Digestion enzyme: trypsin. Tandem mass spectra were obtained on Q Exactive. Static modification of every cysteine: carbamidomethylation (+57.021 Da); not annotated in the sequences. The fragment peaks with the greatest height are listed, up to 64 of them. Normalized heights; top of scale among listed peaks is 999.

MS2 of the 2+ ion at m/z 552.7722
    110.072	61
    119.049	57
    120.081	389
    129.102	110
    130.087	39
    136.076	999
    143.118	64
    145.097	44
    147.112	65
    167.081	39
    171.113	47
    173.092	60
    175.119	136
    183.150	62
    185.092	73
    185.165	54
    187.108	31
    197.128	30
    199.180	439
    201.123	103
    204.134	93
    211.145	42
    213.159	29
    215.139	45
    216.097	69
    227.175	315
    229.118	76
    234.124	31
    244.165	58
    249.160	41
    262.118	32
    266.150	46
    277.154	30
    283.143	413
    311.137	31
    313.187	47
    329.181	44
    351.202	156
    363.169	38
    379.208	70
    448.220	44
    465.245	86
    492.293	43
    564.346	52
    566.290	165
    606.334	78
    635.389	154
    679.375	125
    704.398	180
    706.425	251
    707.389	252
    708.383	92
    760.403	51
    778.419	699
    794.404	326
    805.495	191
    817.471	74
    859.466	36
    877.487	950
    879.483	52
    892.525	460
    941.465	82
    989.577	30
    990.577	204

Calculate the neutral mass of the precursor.
1103.530 Da; that is (m/z − 1.00728) times 2.

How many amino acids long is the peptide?
Residue count: 9.

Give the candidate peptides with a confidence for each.
- YFDITNFGK [0.99]

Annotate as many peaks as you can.
m/z 120.081: imm F
m/z 129.102: y1-H2O
m/z 130.087: y1-NH3
m/z 136.076: imm Y
m/z 147.112: y1
m/z 187.108: y2-NH3
m/z 204.134: y2
m/z 283.143: a2
m/z 311.137: b2
m/z 329.181: internal ITN
m/z 351.202: y3
m/z 448.220: y4-NH3
m/z 465.245: y4
m/z 566.290: y5
m/z 679.375: y6
m/z 794.404: y7
m/z 941.465: y8
Further peaks fit a co-eluting peptide: LPSVAAIIYR/2 at m/z 551.84, with y1 175.119, b2 211.145, y4 564.346, y5 635.389, y6 706.425, y7 805.495, y8 892.525, y9 989.577